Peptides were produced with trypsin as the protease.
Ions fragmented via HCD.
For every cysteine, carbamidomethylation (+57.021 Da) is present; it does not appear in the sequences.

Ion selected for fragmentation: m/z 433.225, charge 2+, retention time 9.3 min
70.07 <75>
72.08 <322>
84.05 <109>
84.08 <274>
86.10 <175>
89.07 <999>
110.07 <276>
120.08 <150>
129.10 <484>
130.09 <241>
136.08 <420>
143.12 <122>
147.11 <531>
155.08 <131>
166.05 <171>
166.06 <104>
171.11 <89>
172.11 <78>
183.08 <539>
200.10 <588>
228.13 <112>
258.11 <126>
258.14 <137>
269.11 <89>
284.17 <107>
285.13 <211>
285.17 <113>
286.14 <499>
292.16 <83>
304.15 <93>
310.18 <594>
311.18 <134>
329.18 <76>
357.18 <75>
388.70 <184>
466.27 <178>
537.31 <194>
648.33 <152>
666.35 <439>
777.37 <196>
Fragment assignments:
y1 +K 147.11
y2 +Y 310.18
y4 +GV 466.27
y5 +A 537.31
y6 +E 666.35
b2 +AQ 200.10
y1-H2O 129.10
y1-NH3 130.09
y2-H2O 292.16
y6-H2O 648.33
y7-NH3 777.37
y7-H2O²⁺ 388.70
b2-NH3 183.08
a2 172.11
internal-AGV 228.13
internal-QE 258.11
internal-EAGV 357.18
Imm-V 72.08
Imm-E-H2O 84.05
Imm-K-NH3 84.08
Imm-Y 136.08
Peptide candidates:
1) AQEAGVYK [99%]
Mods: none | Share of listed intensity explained: 61% | Cleavages seen: 5 of 7 | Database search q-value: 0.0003 | Observed mass: 864.435 Da | Residues whose order the peaks leave open: A1-Q2, G5-V6